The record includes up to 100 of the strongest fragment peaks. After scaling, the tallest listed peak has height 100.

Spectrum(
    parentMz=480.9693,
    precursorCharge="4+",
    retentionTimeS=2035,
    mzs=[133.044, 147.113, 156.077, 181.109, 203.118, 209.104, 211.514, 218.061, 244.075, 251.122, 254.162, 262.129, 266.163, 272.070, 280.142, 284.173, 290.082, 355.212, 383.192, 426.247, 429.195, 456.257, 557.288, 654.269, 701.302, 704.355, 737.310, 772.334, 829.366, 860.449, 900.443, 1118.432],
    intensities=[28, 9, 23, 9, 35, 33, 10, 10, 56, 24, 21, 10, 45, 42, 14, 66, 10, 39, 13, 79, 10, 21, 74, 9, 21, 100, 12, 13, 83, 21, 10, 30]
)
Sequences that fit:
* EC(+57.02)PRETC(+57.02)GAGVFMAAHK, probability 99%
Chemical formula: C79H125N25O25S3
Calculated monoisotopic mass: 1919.8441 Da
Precursor error: +2.1 ppm
Explained intensity: 67%
Backbone bonds with an ion: 9 of 16
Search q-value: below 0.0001
From protein: Ribosomal-ubiquitin protein RPS27A (BN1205_006260, B9PQ37)
Protein positions: 120-136
Organism: Toxoplasma gondii
Observed mass: 1919.848 Da
Residues whose order the peaks leave open: E1-C2, P3-A9
Annotation: 147.113 = y(1), 284.173 = y(2), 355.212 = y(3), 426.247 = y(4), 557.288 = y(5), 704.355 = y(6), 860.449 = y(8), 290.082 = b(2), 1118.432 = b(10), 266.163 = y(2)-H2O, 272.070 = b(2)-H2O, 654.269 = b(5)-H2O, 181.109 = AH-CO internal, 209.104 = AH internal, 218.061 = C(+57.02)G internal, 254.162 = PR internal, 280.142 = AAH internal, 701.302 = PRETC(+57.02)G internal, 133.044 = C(cam) immonium

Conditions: This sample is of Toxoplasma gondii RH origin. Recorded for this sample: strain: RH; material: tachyzoites (purified from human foreskin fibroblasts); treatment: biotin 160 µM; time: 18 h; medium: D10 medium on human foreskin fibroblasts; extract: streptavidin pull-down of biotinylated proteins, on-bead trypsin digest. Proteins were subjected to digestion with trypsin. The mass spectrometer used for acquisition was Q Exactive.